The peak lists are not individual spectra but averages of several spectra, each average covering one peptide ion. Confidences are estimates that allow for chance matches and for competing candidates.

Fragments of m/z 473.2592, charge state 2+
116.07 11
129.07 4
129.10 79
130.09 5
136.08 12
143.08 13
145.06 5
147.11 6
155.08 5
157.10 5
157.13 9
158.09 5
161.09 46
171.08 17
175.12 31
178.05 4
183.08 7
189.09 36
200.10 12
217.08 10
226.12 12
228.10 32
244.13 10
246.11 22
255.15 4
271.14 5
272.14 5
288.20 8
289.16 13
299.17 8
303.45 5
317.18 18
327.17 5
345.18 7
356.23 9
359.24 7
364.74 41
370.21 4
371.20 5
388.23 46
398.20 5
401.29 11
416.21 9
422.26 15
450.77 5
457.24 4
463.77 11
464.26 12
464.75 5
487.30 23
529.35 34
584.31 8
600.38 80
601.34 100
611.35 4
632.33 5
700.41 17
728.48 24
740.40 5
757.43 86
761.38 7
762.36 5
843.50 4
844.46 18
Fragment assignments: internal-GV-CO at 129.10, internal-SG at 145.06, internal-GV at 157.10, y1-NH3+ at 158.09, a2+ at 161.09, b2-H2O+ at 171.08, y1+ at 175.12, b2+ at 189.09, internal-SGV-H2O at 226.12, b3-H2O+ at 228.10, internal-SGV at 244.13, b3+ at 246.11, internal-GVN at 271.14, y2-NH3+ at 272.14, y2+ at 289.16, a4+ at 317.18, b4-H2O+ at 327.17, b4+ at 345.18, internal-GVNV at 370.21, y3-NH3+ at 371.20, y3+ at 388.23, y4+ at 487.30, y5-NH3+ at 584.31, y5+ at 601.34, y6+ at 700.41, y7-NH3+ at 740.40, y7+ at 757.43, y8+ at 844.46
Assignment: TSGVNVVNR
ID confidence: secure, 99%
PTMs: none
Chemical formula: C38H68N14O14
Calculated monoisotopic mass: 944.5039 Da
Share of listed intensity explained: 61%
Order taken from the database: none

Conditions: The specimen is from Escherichia coli. Fragmentation was done with HCD.